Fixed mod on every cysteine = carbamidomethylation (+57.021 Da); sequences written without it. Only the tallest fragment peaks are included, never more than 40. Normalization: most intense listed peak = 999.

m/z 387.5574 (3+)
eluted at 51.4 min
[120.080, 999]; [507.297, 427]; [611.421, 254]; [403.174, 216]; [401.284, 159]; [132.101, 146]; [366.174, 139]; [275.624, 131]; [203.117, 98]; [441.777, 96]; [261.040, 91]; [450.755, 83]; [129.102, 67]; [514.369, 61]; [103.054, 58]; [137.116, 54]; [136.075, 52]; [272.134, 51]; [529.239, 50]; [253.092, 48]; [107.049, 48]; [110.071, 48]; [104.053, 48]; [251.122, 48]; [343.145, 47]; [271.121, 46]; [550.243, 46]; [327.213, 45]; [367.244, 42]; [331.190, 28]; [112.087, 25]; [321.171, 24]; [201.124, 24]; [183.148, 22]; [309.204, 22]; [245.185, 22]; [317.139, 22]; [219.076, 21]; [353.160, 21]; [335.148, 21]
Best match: FMRDPIRIL, 99%
Mods: none
Calculated mass: 1159.6536 Da
Precursor error: -2.8 ppm
Share of listed intensity explained: 70%
Backbone bonds with an ion: 7 of 8
Peak annotations:
* 132.101 = y1 +L
* 245.185 = y2 +I
* 401.284 = y3 +R
* 514.369 = y4 +I
* 611.421 = y5 +P
* 441.777 = y7^2 +RD
* 507.297 = y8^2 +M
* 550.243 = b4
* 275.624 = b4^2
* 251.122 = a2
* 272.134 = internal RD
* 367.244 = internal PIR
* 403.174 = internal MRD
* 104.053 = imm M
* 112.087 = imm R-NH3
* 120.080 = imm F

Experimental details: This one is from Homo sapiens. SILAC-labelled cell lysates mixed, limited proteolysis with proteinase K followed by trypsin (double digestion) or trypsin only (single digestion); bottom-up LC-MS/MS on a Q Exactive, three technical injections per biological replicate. Spectra were acquired by HCD fragmentation.